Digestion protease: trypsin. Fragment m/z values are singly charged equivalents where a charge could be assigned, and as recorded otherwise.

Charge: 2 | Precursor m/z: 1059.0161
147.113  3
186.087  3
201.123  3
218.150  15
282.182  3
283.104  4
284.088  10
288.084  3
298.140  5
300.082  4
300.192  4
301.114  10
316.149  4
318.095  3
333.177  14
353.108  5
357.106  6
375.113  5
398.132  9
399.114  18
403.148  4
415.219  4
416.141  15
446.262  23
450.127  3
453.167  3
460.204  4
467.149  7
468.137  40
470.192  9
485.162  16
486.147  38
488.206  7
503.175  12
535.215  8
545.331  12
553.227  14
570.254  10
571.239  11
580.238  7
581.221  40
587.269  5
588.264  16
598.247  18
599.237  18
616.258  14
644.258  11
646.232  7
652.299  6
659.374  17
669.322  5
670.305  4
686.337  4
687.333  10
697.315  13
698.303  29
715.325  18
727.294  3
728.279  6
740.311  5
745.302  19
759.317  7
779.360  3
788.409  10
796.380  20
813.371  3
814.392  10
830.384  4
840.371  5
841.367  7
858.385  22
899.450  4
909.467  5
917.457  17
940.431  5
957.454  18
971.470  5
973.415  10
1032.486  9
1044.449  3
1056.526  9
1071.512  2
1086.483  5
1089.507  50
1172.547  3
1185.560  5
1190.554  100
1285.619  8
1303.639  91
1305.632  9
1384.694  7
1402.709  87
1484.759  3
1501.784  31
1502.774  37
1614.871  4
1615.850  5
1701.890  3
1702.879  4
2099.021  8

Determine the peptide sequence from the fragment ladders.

Precursor m/z 1059.0161 at 2+ works out to 2116.018 Da neutral mass.

y series, C-terminal end first, starting from the mass of water plus a proton (19.018):
y1 147.113: +128.095 = K
y2 218.150: +71.037 = A
y3 333.177: +115.027 = D
y4 446.262: +113.085 = L/I
y5 545.331: +99.069 = V
y6 659.374: +114.043 = N
y7 788.409: +129.035 = E
y8 917.457: +129.048 = E
y9 1032.486: +115.029 = D
y10 1089.507: +57.021 = G
y11 1190.554: +101.047 = T
y12 1303.639: +113.085 = L/I
y13 1402.709: +99.070 = V
y14 1501.784: +99.075 = V
y15 1614.871: +113.087 = L/I
y16 1701.890: +87.019 = S
The last y ion falls 415.13 short of MH+, which corresponds to a gap of unknown composition

b series from the N-terminal end, starting value H+ (1.007):
b2 186.087: +185.080 = possibly A + N, or G + Q (order not shown)
b3 301.114: +115.027 = D
b4 416.141: +115.027 = D
b5 503.175: +87.034 = S
b6 616.258: +113.083 = L/I
b7 715.325: +99.067 = V
b8 814.392: +99.067 = V

From these steps alone: <185.080>DDSLVVLTGDEENVLDAK. Each L may be isoleucine.

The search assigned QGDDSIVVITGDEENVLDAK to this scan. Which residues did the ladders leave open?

QG weighs 185.080, for the gap of 185.080.
Whole peptide: calculated 2116.017 Da, measured 2116.018.

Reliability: firm, 99%
Labelled peaks: 147.113 y_1, 186.087 b_2, 201.123 y_2-NH3, 218.150 y_2, 282.182 int. SIV-H2O, 283.104 b_3-H2O, 284.088 b_3-NH3, 288.084 int. GDD, 300.082 int. DDS-H2O, 300.192 int. SIV, 301.114 b_3, 316.149 y_3-NH3, 318.095 int. DDS, 333.177 y_3, 375.113 int. GDDS, 398.132 b_4-H2O, 399.114 b_4-NH3, 403.148 int. TGDE, 415.219 int. DSIV, 416.141 b_4, 446.262 y_4, 485.162 b_5-H2O, 486.147 b_5-NH3, 503.175 b_5, 545.331 y_5, 587.269 y_11-NH3²⁺, 588.264 a_6, 598.247 b_6-H2O, 599.237 b_6-NH3, 616.258 b_6, 659.374 y_6, 687.333 a_7, 697.315 b_7-H2O, 698.303 b_7-NH3, 715.325 b_7, 788.409 y_7, 796.380 b_8-H2O, 814.392 b_8, 899.450 y_8-H2O, 909.467 b_9-H2O, 917.457 y_8, 1032.486 y_9, 1089.507 y_10, 1172.547 y_11-H2O, 1190.554 y_11, 1285.619 y_12-H2O, 1303.639 y_12, 1384.694 y_13-H2O, 1402.709 y_13, 1484.759 y_14-NH3, 1501.784 y_14, 1614.871 y_15, 1701.890 y_16